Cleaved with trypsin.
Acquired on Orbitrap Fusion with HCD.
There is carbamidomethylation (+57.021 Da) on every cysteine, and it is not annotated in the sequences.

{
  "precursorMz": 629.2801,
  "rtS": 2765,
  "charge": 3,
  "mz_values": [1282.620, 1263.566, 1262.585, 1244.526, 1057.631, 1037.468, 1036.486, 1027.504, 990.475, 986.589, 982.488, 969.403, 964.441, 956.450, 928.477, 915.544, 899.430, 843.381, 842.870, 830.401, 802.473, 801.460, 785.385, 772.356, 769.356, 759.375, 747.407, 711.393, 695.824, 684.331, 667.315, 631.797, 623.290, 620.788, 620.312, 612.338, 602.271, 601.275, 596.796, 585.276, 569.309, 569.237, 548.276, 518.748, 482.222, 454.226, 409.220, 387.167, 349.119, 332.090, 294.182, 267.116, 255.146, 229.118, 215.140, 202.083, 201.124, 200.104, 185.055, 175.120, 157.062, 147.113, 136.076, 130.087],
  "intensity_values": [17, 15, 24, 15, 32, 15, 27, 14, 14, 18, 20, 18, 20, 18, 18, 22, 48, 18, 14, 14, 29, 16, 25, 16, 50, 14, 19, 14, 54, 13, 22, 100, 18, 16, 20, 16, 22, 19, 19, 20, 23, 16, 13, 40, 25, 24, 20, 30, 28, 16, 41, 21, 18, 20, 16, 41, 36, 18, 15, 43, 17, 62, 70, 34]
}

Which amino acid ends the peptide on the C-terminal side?
Lysine, symbol K.

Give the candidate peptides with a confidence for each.
SNM(ox)FGAPEHNTDFGAFK, confident

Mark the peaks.
y1-NH3: 130.087
y1: 147.113
b2-NH3: 185.055
b2: 202.083
y2: 294.182
b3-NH3: 332.090
b3: 349.119
y9++: 518.748
y5: 569.309
y11++: 631.797
y12++: 667.315
y6: 684.331
y13++: 695.824
y14++: 769.356
y7: 785.385
y15++: 842.870
y8: 899.430
y9: 1036.486
y11: 1262.585

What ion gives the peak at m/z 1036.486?
Peak m/z 1036.486 -> y9: the last 9 residues (HNTDFGAFK), charge 1+.

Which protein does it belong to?
Mitochondrial protein C2orf69 (C2orf69, Q8N8R5), residues 169 to 185.